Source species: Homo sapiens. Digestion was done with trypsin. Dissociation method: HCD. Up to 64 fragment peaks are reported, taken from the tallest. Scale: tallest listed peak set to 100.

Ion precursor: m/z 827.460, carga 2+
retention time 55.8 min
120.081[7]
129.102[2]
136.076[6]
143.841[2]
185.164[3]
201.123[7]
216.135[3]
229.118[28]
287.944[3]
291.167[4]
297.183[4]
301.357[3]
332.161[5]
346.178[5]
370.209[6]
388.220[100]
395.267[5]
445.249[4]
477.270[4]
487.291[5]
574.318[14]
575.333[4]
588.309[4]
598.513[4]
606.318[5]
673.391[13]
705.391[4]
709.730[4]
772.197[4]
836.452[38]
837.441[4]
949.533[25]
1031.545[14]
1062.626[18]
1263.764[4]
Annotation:
| m/z | ion |
|---|---|
| 129.10 | y1-H2O+ |
| 136.08 | imm(Y) |
| 201.12 | a2+ |
| 216.14 | y2-H2O+ |
| 229.12 | b2+ |
| 291.17 | y3+ |
| 370.21 | y4-H2O+ |
| 388.22 | y4+ |
| 477.27 | int(YSLL) |
| 487.29 | y5+ |
| 574.32 | y6+ |
| 673.39 | y7+ |
| 705.39 | b6+ |
| 836.45 | y8+ |
| 949.53 | y9+ |
| 1062.63 | y10+ |
Likeliest peptide: VEYSLLIYVSVPGSK, very high
Modifications: none
Share of listed intensity explained: 76%
Protein match: Thioredoxin-interacting protein (TXNIP, Q9H3M7)
Species: Homo sapiens
Observed mass: 1652.905 Da
Stretches of unproven order: V1-E2, Y3-L5, G13-K15